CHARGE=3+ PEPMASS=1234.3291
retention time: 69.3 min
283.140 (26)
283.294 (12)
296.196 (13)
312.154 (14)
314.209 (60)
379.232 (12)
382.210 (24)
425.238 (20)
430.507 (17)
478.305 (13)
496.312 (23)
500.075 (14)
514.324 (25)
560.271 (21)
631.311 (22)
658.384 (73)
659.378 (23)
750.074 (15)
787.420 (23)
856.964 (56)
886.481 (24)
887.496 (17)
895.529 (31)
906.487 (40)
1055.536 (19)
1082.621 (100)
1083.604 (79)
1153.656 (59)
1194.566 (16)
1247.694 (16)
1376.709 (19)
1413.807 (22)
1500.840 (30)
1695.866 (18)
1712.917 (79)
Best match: TVLVTPGQVSTPLFYGVQTPN[+0.9840]SFIAPVVEPVDVTK (90%)
Modifications: deamidation on N21
Molecular formula: C172H270N38O52
Calculated monoisotopic mass: 3699.9651 Da
Precursor error: +0.1 ppm
Matched intensity: 77%
Cleavages seen: 12 of 34
Taxon: Gibberella zeae
Observed mass: 3699.965 Da
Residues whose order the peaks leave open: T1-L3, V4-T5, P6-V9, S10-T11, P12-T19, P20-N21, F23-I24, P26-V27, P30-K35
Peak labels:
- 283.140: internal PGQ
- 296.196: b3-H2O
- 314.209: b3
- 382.210: internal PGQV
- 425.238: internal PVVE
- 496.312: b5-H2O
- 514.324: b5
- 560.271: internal PN[+0.9840]SFI
- 631.311: internal PN[+0.9840]SFIA
- 658.384: y6
- 787.420: y7
- 856.964: y16^2
- 886.481: y8
- 895.529: b9
- 1082.621: y10
- 1083.604: b11
- 1153.656: y11
- 1413.807: y13
- 1500.840: y14
- 1695.866: y16-NH3
- 1712.917: y16

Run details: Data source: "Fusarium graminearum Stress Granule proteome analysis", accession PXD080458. The sample is from Fusarium graminearum. The sample: extract: stress granule-enriched fraction. Peptides were generated by digestion with trypsin. The instrument used was Q Exactive.